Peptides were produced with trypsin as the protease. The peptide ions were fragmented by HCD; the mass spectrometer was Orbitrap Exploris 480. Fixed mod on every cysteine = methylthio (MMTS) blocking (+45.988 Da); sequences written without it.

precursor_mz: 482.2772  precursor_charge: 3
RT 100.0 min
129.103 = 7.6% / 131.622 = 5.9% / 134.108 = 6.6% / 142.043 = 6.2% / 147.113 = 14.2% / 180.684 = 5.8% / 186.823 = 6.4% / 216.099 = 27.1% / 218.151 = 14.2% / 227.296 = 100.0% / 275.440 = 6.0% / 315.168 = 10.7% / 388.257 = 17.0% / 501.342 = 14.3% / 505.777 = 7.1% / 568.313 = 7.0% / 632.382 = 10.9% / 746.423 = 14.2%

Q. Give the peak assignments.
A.
  147.113 y1 +K
  218.151 y2 +A
  388.257 y4 +GL
  501.342 y5 +L
  632.382 y6 +M
  746.423 y7 +N
  216.099 b2 +TN
  315.168 b3 +V
  129.103 y1-H2O
  568.313 b6-H2O

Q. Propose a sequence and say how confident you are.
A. TNVIGTLNMLGLAK
Probability: 0.99

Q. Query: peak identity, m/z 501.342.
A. Identity of m/z 501.342: y5 - the last 5 residues (LGLAK), charge 1+.

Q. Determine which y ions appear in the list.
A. y1, y2, y4, y5, y6 and y7.